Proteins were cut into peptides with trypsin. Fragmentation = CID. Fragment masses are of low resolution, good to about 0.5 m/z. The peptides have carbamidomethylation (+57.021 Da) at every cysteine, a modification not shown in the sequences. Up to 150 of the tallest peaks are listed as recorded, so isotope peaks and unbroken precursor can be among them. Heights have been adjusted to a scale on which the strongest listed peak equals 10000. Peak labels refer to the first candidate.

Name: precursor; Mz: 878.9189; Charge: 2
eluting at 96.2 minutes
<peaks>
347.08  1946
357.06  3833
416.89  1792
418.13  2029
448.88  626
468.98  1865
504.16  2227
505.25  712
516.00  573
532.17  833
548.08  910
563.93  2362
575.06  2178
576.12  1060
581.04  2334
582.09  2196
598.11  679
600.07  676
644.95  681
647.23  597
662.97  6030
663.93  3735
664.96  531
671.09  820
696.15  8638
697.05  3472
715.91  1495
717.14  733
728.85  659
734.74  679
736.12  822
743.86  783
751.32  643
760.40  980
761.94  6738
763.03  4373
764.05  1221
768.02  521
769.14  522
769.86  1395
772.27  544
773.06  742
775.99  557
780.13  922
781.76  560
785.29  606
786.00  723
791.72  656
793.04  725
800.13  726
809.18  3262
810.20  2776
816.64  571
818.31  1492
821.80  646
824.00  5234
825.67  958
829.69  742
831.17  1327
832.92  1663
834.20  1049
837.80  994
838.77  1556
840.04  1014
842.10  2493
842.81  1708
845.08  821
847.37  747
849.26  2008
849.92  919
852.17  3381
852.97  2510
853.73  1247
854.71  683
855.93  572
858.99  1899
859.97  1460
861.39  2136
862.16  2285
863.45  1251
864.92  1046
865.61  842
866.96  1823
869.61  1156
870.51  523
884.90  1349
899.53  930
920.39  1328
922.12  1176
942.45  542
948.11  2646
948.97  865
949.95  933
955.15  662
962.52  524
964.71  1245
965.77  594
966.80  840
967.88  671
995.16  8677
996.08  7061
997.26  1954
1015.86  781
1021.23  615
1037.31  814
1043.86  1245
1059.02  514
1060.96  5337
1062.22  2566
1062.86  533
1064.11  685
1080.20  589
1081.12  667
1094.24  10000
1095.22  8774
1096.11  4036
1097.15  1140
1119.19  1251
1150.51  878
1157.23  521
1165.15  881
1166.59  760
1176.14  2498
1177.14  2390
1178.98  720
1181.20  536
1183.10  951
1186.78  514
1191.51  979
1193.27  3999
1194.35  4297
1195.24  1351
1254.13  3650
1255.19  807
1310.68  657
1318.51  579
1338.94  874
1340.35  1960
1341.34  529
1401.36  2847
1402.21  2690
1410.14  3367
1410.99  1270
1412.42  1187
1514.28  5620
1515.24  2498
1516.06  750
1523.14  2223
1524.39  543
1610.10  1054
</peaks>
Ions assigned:
416.89	b4
563.93	b5
581.04	y5
644.95	b6-H2O
662.97	b6
696.15	y6
697.05	y6 M+1
761.94	b7
809.18	y7
858.99	b8-H2O
862.16	y8-H2O
869.61	prec-H2O++
948.11	b9
948.97	b9 M+1
995.16	y9
1094.24	y10
1095.22	y10 M+1
1176.14	b11
1193.27	y11
1340.35	y12
1341.34	y12 M+1
First choice: DDADFVVDALDYALSK
Confidence in the match: near certain, 99%
Not ruled out: none
Molecular formula: C78H117N17O29; Precursor mass error: +1.7 ppm; Intensity explained: 31%; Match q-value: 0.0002; Neutral mass: 1755.823 Da; Order not fixed by the main ion series: D1-D4, D8-A9, Y12-K16